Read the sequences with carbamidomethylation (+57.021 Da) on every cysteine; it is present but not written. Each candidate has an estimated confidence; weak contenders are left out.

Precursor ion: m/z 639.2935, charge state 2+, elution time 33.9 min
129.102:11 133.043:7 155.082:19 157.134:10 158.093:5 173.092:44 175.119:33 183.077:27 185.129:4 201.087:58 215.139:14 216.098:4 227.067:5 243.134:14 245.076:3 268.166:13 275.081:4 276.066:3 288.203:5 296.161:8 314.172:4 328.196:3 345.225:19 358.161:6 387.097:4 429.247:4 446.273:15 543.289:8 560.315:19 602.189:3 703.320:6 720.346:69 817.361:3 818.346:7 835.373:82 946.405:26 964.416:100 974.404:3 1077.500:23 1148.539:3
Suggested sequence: EAIEDCNTGIR
How sure: 0.99
Other candidates: -
Modified residues: only the fixed ones | Calculated monoisotopic mass: 1276.5718 Da | Precursor error: +0.5 ppm | Explained intensity: 93% | Bonds covered: 10 of 10 | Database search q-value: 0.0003 | Source protein: TPR domain protein (TDE_0430, Q73QL3) | Location: 263-273 | Residues whose order the peaks leave open: none
What each peak is: 175.119 [y(1)] | 288.203 [y(2)] | 345.225 [y(3)] | 446.273 [y(4)] | 560.315 [y(5)] | 720.346 [y(6)] | 835.373 [y(7)] | 964.416 [y(8)] | 1077.500 [y(9)] | 1148.539 [y(10)] | 201.087 [b(2)] | 314.172 [b(3)] | 158.093 [y(1)-NH3] | 328.196 [y(3)-NH3] | 429.247 [y(4)-NH3] | 543.289 [y(5)-NH3] | 703.320 [y(6)-NH3] | 817.361 [y(7)-H2O] | 818.346 [y(7)-NH3] | 946.405 [y(8)-H2O] | 183.077 [b(2)-H2O] | 296.161 [b(3)-H2O] | 173.092 [a(2)] | 157.134 [AI-CO internal] | 185.129 [AI internal] | 215.139 [IE-CO internal] | 216.098 [NT internal] | 227.067 [ED-H2O internal] | 243.134 [IE internal] | 245.076 [ED internal] | 275.081 [CN internal] | 276.066 [DC internal] | 358.161 [IED internal] | 133.043 [imm C(cam)]

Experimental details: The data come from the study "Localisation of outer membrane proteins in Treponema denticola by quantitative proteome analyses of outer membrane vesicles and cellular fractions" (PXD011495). The origin of the sample is Treponema denticola ATCC 35405. Sample details: strain: ATCC 35405. Cleavage enzyme: trypsin. The instrument was Q Exactive, and the fragmentation method was HCD.